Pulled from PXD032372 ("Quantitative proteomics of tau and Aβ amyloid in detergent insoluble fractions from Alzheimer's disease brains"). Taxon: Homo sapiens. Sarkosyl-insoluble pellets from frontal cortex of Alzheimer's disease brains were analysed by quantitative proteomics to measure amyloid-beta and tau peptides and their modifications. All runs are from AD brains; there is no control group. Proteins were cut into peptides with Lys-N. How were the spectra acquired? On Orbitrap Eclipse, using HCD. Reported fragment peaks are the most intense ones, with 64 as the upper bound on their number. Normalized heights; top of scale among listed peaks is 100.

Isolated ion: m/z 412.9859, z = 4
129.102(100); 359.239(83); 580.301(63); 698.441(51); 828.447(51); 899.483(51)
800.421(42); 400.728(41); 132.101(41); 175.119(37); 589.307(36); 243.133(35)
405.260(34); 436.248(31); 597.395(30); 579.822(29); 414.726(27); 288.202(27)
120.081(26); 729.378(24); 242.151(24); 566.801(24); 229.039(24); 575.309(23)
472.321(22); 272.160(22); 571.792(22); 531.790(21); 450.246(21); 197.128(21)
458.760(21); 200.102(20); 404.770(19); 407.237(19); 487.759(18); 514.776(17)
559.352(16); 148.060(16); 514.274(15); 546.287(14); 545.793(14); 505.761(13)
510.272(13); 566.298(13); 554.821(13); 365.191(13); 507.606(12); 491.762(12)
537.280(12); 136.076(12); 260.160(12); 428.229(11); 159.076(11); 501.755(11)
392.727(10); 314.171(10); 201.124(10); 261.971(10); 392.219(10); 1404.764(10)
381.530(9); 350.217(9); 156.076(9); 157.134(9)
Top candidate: KTDRRQSFASLALR
Probability: 0.99
Molecular formula: C70H121N25O21
Monoisotopic mass: 1647.9169 Da
Error: -1.4 ppm
Share of listed intensity explained: 27%
Bonds covered: 7 of 13
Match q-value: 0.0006
Protein match: Ankyrin-3 (ANK3, Q12955)
Position in protein: 1453-1466
Peaks accounted for:
120.081	imm F
175.119	y1
272.160	internal-ASL
288.202	y2
359.239	y3
428.229	b7-17^2+
472.321	y4
501.755	b8-17^2+
507.606	y13^3+
510.272	b8^2+
537.280	b9-17^2+
545.793	b9^2+
559.352	y5
580.301	b10-18^2+
589.307	b10^2+